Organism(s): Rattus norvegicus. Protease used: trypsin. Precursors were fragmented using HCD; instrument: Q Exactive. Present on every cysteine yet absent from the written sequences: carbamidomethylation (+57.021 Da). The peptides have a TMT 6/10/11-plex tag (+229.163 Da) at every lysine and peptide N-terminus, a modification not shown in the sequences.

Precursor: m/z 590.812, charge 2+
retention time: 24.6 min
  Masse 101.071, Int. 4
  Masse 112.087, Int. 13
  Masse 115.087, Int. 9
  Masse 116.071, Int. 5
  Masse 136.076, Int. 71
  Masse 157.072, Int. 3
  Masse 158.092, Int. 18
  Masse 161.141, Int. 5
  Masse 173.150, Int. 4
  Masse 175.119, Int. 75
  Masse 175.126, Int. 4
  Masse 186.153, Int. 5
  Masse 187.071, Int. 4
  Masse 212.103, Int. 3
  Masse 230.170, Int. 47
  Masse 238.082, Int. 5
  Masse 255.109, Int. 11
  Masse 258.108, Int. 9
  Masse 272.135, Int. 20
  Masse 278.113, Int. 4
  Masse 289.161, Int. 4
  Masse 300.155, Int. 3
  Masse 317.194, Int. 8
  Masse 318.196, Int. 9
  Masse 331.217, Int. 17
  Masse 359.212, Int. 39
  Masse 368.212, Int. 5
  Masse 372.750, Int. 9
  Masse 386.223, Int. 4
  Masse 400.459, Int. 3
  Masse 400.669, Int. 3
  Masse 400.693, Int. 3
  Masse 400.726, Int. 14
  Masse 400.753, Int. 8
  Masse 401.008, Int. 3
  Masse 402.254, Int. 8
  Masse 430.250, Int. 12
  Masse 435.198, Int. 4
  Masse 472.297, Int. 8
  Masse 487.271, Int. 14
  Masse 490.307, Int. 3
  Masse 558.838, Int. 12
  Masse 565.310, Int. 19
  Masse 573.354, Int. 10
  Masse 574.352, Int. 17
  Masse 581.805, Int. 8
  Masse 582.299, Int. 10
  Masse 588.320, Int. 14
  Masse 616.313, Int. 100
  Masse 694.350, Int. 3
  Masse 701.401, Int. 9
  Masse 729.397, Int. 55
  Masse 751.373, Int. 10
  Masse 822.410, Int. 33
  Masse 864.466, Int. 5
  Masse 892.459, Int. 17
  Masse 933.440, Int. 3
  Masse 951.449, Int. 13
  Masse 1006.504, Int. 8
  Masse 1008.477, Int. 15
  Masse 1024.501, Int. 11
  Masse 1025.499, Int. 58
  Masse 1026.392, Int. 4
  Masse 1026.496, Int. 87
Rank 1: EAGELYNR [0.99]
PTMs: only the fixed ones
Share of listed intensity explained: 64%
Bonds covered: 7 of 7
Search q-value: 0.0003
Neutral mass: 1179.609 Da
Residues the ladder does not order: none
Fragment ions: 175.119 y(1) | 289.161 y(2) | 565.310 y(4) | 694.350 y(5) | 751.373 y(6) | 822.410 y(7) | 359.212 b(1) | 430.250 b(2) | 487.271 b(3) | 616.313 b(4) | 729.397 b(5) | 892.459 b(6) | 1006.504 b(7) | 158.092 y(1)-NH3 | 272.135 y(2)-NH3 | 435.198 y(3)-NH3 | 331.217 a(1) | 402.254 a(2) | 588.320 a(4) | 701.401 a(5) | 864.466 a(6) | 581.805 prec-H2O 2+ | 582.299 prec-NH3 2+ | 187.071 internal-GE | 258.108 internal-AGE | 278.113 internal-YN | 300.155 internal-GEL | 112.087 Imm-R-NH3 | 136.076 Imm-Y | 230.170 intact tag